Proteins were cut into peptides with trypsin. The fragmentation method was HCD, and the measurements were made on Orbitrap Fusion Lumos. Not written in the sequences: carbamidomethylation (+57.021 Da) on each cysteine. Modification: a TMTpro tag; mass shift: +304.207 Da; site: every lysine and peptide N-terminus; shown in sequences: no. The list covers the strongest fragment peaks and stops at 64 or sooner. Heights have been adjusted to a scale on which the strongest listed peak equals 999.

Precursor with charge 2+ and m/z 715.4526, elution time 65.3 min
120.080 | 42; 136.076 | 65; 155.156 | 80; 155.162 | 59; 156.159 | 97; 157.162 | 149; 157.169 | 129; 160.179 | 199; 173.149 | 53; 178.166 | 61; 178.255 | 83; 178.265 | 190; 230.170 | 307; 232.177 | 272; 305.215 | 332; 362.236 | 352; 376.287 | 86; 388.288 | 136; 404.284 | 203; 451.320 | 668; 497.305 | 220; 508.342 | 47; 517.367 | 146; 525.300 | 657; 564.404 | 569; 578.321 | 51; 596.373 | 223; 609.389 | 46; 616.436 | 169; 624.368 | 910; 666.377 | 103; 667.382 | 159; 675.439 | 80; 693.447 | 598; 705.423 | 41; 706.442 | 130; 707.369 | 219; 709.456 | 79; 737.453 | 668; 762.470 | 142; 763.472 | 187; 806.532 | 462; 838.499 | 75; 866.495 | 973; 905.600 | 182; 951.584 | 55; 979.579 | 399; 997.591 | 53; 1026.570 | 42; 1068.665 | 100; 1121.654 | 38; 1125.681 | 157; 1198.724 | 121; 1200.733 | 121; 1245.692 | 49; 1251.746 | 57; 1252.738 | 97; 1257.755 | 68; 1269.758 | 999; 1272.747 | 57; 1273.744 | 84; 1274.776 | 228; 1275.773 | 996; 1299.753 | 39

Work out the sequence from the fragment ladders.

Precursor neutral mass is 1428.891 Da (m/z 715.4526, charge state 2+).

In the y series, reading runs from the C-terminus and begins at water plus a proton (19.018):
y1 451.320: +432.302 = K(+304.21)
y2 564.404: +113.084 = L/I
y3 693.447: +129.043 = E
y4 806.532: +113.085 = L/I
y5 905.600: +99.068 = V
y6 1068.665: +163.065 = Y
Step from the last y ion to MH+: 361.23 = G with the terminal +304.21

Beginning at a proton (1.007), read the b ions from the N-terminus:
b1 362.236: +361.229 = G with the terminal +304.21
b2 525.300: +163.064 = Y
b3 624.368: +99.068 = V
b4 737.453: +113.085 = L/I
b5 866.495: +129.042 = E
b6 979.579: +113.084 = L/I
How far from the last b ion to MH+ minus water? 432.31 = K(+304.21)

Match: GYVIELK, calculated mass 1428.884 Da. Note that the steps do not separate L from I.

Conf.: 99%
Fragment assignments: 136.076 Y immonium; 305.215 cleaved tag; 362.236 b1; 451.320 y1; 497.305 a2; 525.300 b2; 564.404 y2; 596.373 a3; 624.368 b3; 675.439 y3-H2O; 693.447 y3; 706.442 prec-H2O++; 709.456 a4; 737.453 b4; 806.532 y4; 838.499 a5; 866.495 b5; 905.600 y5; 951.584 a6; 979.579 b6; 1068.665 y6